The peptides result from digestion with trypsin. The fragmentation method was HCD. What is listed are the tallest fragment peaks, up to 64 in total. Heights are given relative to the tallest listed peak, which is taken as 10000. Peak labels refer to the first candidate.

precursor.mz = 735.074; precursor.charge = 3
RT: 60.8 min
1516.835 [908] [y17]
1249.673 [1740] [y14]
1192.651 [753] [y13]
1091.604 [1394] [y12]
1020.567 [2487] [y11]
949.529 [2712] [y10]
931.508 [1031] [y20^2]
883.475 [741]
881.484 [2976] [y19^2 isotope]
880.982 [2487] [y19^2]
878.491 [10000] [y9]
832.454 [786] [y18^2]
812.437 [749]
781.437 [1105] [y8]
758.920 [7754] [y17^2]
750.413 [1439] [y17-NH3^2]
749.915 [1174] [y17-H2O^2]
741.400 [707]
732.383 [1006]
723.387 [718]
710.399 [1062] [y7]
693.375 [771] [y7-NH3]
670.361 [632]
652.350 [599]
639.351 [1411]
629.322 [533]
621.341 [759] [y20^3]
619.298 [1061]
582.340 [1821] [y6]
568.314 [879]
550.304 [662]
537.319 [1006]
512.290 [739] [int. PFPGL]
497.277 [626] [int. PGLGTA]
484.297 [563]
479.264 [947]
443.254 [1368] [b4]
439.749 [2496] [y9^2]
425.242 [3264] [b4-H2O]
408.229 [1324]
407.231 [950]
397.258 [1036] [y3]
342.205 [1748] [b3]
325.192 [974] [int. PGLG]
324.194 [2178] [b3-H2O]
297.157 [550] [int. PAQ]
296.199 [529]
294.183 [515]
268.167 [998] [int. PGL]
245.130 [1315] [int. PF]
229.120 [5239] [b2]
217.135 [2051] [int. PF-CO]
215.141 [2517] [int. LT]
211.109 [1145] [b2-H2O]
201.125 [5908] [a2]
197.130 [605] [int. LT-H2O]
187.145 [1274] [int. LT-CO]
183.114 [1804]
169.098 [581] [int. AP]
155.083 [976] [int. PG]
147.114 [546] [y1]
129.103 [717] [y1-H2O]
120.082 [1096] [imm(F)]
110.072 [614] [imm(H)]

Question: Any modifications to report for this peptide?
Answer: None to report.

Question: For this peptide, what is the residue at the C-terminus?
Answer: Lysine, written K.

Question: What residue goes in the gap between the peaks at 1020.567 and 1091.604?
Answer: Observed difference: 71.037. Matching residue: alanine (A). Residue mass: 71.037.

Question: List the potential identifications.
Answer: {"EVLTPFPGLGTAAAPAQGGAHLK": 0.99}